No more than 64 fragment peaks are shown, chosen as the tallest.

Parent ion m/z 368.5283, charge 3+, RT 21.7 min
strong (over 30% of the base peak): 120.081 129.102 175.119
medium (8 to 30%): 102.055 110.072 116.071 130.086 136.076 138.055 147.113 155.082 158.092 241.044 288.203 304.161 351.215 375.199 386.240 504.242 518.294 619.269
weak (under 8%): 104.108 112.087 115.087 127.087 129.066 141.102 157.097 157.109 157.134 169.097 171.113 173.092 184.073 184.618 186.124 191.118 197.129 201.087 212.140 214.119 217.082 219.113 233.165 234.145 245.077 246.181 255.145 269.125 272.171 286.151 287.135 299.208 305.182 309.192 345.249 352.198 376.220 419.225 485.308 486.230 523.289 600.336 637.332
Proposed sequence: KGISVDEAER
Assignment confidence: 99%
Elemental formula: C45H78N14O18
Theoretical neutral mass: 1102.5619 Da
Matched intensity: 43%
Backbone bonds with an ion: 8 of 9
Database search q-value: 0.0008
Observed mass: 1102.563 Da
Order not shown by the fragments: K1-G2
Peak identities:
y1	175.119
y3	375.199
y2	304.161
Imm-E	102.055
y4	504.242
y5	619.269
b4	386.240
y1-NH3	158.092
b2-NH3	169.097
y4-H2O	486.230
y2-H2O	286.151
b5	485.308
Imm-R-NH3	112.087
b6	600.336
b3	299.208
b3-H2O++	141.102
b2	186.124
b4-H2O++	184.618
y2-NH3	287.135
y1-H2O	157.109

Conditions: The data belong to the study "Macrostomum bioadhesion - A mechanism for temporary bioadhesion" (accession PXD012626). The material is from Macrostomum lignano. The study identifies the proteins behind temporary adhesion in the flatworm Macrostomum lignano. Adhesive footprints from intact and tail-amputated worms, deglycosylated tail tissue, and lectin PNA pull-downs with blocked-lectin controls were analysed by LC-MS/MS after digestion with different proteases. Conditions of this sample: strain: DV1. Protease used: trypsin. Tandem mass spectra were obtained on Q Exactive by means of HCD fragmentation.